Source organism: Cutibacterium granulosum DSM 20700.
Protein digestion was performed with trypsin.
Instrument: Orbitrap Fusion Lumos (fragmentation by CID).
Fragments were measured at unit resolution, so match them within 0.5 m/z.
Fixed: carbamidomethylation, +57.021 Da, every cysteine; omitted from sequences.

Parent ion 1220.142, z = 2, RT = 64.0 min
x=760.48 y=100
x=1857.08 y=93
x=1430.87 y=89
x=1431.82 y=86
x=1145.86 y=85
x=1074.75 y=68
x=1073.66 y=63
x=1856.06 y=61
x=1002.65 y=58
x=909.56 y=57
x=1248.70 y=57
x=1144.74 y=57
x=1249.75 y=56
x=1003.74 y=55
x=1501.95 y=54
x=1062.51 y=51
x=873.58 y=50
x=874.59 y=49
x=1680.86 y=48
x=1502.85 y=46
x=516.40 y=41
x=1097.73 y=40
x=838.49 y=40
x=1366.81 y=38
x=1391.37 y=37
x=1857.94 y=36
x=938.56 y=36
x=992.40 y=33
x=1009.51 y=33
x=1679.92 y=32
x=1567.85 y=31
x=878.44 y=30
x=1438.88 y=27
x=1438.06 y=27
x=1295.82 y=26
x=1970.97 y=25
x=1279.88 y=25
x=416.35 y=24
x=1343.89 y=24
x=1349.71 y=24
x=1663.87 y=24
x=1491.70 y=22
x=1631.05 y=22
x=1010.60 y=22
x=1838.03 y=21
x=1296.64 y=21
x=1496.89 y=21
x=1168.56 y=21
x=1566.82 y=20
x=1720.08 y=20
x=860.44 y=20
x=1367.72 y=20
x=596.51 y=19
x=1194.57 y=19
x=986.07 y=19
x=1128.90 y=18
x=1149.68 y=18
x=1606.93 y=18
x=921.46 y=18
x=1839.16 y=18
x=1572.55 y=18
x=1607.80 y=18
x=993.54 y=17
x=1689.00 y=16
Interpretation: GIVAENPEQASQAAAELGTSVVAVK
Reliability: very likely
Other possibilities: -
Theoretical neutral mass: 2438.2653 Da
Matched intensity: 43%
Bond coverage: 10 of 24
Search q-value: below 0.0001
Order taken from the database: G1-N6, P7-Q9, Q12-A13, G18-V21, V22-K25
Fragment assignments:
x=760.48 y=100 <y8>
x=1857.08 y=93 <?>
x=1430.87 y=89 <y15>
x=1431.82 y=86 <y15 iso1>
x=1145.86 y=85 <?>
x=1074.75 y=68 <?>
x=1073.66 y=63 <y11>
x=1856.06 y=61 <y19>
x=1002.65 y=58 <y10>
x=909.56 y=57 <?>
x=1248.70 y=57 <?>
x=1144.74 y=57 <y12>
x=1249.75 y=56 <?>
x=1003.74 y=55 <?>
x=1501.95 y=54 <y16>
x=1062.51 y=51 <?>
x=873.58 y=50 <y9>
x=874.59 y=49 <?>
x=1680.86 y=48 <?>
x=1502.85 y=46 <y16 iso1>
x=516.40 y=41 <?>
x=1097.73 y=40 <?>
x=838.49 y=40 <?>
x=1366.81 y=38 <b14>
x=1391.37 y=37 <?>
x=1857.94 y=36 <?>
x=938.56 y=36 <b9>
x=992.40 y=33 <?>
x=1009.51 y=33 <b10>
x=1679.92 y=32 <b17>
x=1567.85 y=31 <?>
x=878.44 y=30 <?>
x=1438.88 y=27 <?>
x=1438.06 y=27 <?>
x=1295.82 y=26 <b13>
x=1970.97 y=25 <?>
x=1279.88 y=25 <?>
x=416.35 y=24 <y4>
x=1343.89 y=24 <y14>
x=1349.71 y=24 <b14-NH3>
x=1663.87 y=24 <?>
x=1491.70 y=22 <?>
x=1631.05 y=22 <?>
x=1010.60 y=22 <b10 iso1>
x=1838.03 y=21 <b19 or y19-H2O>
x=1296.64 y=21 <b13 iso1>
x=1496.89 y=21 <?>
x=1168.56 y=21 <?>
x=1566.82 y=20 <b16>
x=1720.08 y=20 <?>
x=860.44 y=20 <?>
x=1367.72 y=20 <b14 iso1>
x=596.51 y=19 <?>
x=1194.57 y=19 <?>
x=986.07 y=19 <?>
x=1128.90 y=18 <?>
x=1149.68 y=18 <?>
x=1606.93 y=18 <?>
x=921.46 y=18 <b9-NH3>
x=1839.16 y=18 <?>
x=1572.55 y=18 <?>
x=1607.80 y=18 <?>
x=993.54 y=17 <?>
x=1689.00 y=16 <?>